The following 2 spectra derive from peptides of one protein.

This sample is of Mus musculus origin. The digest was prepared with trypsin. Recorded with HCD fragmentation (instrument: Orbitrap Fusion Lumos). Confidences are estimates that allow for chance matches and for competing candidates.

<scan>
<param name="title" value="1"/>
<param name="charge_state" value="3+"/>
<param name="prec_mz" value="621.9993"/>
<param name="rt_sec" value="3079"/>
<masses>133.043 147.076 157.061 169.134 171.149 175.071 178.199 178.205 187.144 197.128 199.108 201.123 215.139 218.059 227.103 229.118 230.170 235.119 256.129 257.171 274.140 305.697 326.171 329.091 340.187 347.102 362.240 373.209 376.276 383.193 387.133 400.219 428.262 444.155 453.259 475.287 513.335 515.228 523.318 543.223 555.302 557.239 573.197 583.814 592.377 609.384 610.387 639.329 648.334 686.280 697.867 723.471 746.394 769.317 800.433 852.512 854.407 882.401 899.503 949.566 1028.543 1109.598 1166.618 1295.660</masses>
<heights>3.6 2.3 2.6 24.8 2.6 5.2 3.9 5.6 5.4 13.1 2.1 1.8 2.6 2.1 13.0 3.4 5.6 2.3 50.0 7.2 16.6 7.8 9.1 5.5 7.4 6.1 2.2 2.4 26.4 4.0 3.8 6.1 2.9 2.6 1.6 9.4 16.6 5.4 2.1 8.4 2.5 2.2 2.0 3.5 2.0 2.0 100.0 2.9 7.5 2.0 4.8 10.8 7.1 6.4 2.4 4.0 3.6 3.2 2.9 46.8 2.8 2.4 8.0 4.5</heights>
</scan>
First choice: SSVVPVEGC[Carbamidomethyl]PELPHK[TMT6plex] (firm)
Assignments: 133.043 immonium C(cam), 147.076 a2, 157.061 b2-H2O, 169.134 internal VP-CO, 175.071 b2, 197.128 internal VP, 199.108 internal PE-CO, 201.123 internal VE-CO, 218.059 internal GC[Carbamidomethyl], 227.103 internal PE, 229.118 internal VE, 230.170 intact tag, 235.119 internal PH, 256.129 b3-H2O, 257.171 y2(2+), 274.140 b3, 305.697 y3(2+), 326.171 internal PVE, 329.091 internal EGC[Carbamidomethyl]-H2O, 340.187 internal PEL, 347.102 internal EGC[Carbamidomethyl], 362.240 y4(2+), 373.209 b4, 376.276 y1, 383.193 internal PVEG, 387.133 internal C[Carbamidomethyl]PE, 444.155 internal EGC[Carbamidomethyl]P, 475.287 y6(2+), 513.335 y2, 543.223 internal PVEGC[Carbamidomethyl], 555.302 y7(2+), 583.814 y8(2+), 592.377 y3-H2O, 610.387 y3, 639.329 y9-H2O(2+), 648.334 y9(2+), 697.867 y10(2+), 723.471 y4, 746.394 y11(2+), 852.512 y5, 949.566 y6, 1109.598 y7, 1166.618 y8, 1295.660 y9

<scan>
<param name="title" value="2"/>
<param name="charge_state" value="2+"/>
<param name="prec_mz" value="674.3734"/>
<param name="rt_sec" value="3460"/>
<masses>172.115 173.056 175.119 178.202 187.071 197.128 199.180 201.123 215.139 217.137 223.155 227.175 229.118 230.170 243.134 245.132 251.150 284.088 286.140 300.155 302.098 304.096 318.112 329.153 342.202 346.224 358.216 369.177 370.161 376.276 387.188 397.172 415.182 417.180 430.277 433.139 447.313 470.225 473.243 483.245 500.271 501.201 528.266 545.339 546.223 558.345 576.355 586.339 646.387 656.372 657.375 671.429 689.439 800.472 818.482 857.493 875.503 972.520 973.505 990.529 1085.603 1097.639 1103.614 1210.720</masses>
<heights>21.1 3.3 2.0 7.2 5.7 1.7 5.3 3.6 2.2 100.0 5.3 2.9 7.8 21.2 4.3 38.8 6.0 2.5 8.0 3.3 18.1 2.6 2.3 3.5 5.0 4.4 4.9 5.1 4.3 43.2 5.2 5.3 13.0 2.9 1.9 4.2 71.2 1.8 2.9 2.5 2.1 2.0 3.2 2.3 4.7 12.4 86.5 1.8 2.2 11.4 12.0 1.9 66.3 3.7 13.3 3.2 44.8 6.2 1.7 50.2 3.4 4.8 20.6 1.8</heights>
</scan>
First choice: MLLDGEIEAK[TMT6plex] (firm)
Assignments: 173.056 internal DG, 187.071 internal GE, 199.180 internal LL-CO, 201.123 internal LD-CO, 215.139 internal EI-CO, 217.137 a2, 227.175 internal LL, 229.118 internal LD, 230.170 intact tag, 243.134 internal EI, 245.132 b2, 284.088 internal DGE-H2O, 286.140 internal LDG, 300.155 internal GEI, 302.098 internal DGE, 342.202 internal LLD, 358.216 b3, 376.276 y1, 415.182 internal LDGE, 447.313 y2, 473.243 b4, 558.345 y3-H2O, 576.355 y3, 671.429 y4-H2O, 689.439 y4, 800.472 y5-H2O, 818.482 y5, 857.493 y6-H2O, 875.503 y6, 972.520 y7-H2O, 973.505 y7-NH3, 990.529 y7, 1085.603 y8-H2O, 1103.614 y8

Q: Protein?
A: Alpha-aminoadipic semialdehyde synthase, mitochondrial (Aass, Q99K67).

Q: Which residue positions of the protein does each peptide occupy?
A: SSVVPVEGCPELPHK (334-348), MLLDGEIEAK (884-893).

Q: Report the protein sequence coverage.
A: Residue count: 25 covered of 926 total (3%).